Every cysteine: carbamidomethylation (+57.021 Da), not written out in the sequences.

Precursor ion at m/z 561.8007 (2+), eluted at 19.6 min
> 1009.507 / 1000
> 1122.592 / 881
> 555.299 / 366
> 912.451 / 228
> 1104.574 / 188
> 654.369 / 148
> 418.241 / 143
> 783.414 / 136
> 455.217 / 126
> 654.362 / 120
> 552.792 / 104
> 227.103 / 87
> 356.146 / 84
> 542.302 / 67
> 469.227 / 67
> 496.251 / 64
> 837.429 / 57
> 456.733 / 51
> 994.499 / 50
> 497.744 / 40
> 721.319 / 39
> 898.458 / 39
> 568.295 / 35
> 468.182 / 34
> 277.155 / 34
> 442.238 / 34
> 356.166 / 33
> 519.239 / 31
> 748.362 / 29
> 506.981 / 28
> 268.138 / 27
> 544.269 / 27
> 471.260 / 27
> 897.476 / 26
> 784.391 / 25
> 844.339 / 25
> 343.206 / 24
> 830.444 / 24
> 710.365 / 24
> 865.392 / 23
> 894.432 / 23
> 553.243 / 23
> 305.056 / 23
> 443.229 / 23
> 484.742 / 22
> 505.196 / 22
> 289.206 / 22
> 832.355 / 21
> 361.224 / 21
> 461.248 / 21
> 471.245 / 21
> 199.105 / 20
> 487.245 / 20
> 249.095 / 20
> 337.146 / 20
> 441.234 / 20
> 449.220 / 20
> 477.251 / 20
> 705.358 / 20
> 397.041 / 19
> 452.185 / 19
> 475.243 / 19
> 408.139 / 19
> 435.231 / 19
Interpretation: LPEEVHGVSR, 99%
Modifications: none; Chemical formula: C48H79N15O16; Calculated monoisotopic mass: 1121.5829 Da; Intensity explained: 71%; Protein's organism: Caulobacter vibrioides; Neutral mass: 1121.587 Da; Stretches of unproven order: V8-R10
Marked peaks:
* 227.103 = int. PE
* 343.206 = y3-H2O
* 356.146 = int. PEE
* 361.224 = y3
* 418.241 = y4
* 441.234 = a4
* 455.217 = int. PEEV
* 456.733 = y8²⁺
* 469.227 = b4
* 496.251 = y9-H2O²⁺
* 552.792 = precursor-H2O²⁺
* 555.299 = y5
* 568.295 = b5
* 654.369 = y6
* 705.358 = b6
* 783.414 = y7
* 894.432 = y8-H2O
* 912.451 = y8
* 1009.507 = y9
* 1122.592 = precursor

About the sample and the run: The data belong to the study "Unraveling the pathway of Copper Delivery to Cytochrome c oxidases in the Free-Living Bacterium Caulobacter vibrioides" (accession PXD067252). Sample origin: Caulobacter vibrioides NA1000. Conditions of this sample: strain: NA1000; material: whole cells. Proteolytic enzyme: trypsin. Data acquired on timsTOF Pro.